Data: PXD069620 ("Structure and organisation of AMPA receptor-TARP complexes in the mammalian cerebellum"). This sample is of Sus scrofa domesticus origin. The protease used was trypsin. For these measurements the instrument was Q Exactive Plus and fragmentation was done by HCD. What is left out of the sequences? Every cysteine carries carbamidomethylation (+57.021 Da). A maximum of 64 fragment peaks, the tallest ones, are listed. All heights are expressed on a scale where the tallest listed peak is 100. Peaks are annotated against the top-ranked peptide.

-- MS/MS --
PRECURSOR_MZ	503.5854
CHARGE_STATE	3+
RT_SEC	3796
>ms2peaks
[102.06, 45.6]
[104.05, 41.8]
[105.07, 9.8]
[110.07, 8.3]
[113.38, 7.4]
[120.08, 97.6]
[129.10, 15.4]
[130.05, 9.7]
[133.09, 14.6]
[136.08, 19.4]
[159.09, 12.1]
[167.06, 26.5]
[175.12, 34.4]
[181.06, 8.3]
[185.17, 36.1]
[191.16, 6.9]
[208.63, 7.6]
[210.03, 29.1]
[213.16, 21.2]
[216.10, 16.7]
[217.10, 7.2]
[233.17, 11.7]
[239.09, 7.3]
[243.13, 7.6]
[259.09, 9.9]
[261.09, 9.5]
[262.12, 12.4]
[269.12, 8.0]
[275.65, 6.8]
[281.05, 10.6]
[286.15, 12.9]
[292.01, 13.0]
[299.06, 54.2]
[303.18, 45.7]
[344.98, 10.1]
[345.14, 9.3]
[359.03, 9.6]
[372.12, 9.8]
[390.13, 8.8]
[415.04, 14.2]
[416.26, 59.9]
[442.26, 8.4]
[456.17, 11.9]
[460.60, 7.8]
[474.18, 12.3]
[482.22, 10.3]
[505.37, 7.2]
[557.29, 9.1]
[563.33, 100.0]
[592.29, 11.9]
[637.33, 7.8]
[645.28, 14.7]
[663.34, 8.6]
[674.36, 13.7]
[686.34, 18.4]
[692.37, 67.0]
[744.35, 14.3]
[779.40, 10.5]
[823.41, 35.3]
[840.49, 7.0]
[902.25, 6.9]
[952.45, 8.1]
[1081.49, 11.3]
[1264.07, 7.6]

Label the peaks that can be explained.
immonium E = 102.06, immonium M = 104.05, immonium F = 120.08, y1 = 175.12, a2 = 185.17, y3(2+) = 208.63, b2 = 213.16, SQ internal = 216.10, EE internal = 259.09, EM internal = 261.09, y2-NH3 = 286.15, y2 = 303.18, SQE internal = 345.14, EEM-H2O internal = 372.12, EEM internal = 390.13, y3 = 416.26, SQEE internal = 474.18, b5 = 557.29, y4 = 563.33, y5-H2O = 674.36, b6 = 686.34, y5 = 692.37, y6 = 823.41, y7 = 952.45, y8 = 1081.49

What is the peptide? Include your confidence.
{"LVSQEEMEFIQR": "almost certain"}

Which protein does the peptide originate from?
Alpha-ketoglutarate dehydrogenase subunit 4 (KGD4, A0A8D1HL38), residues 134 to 145; the same sequence is also encoded elsewhere (other genes: 3).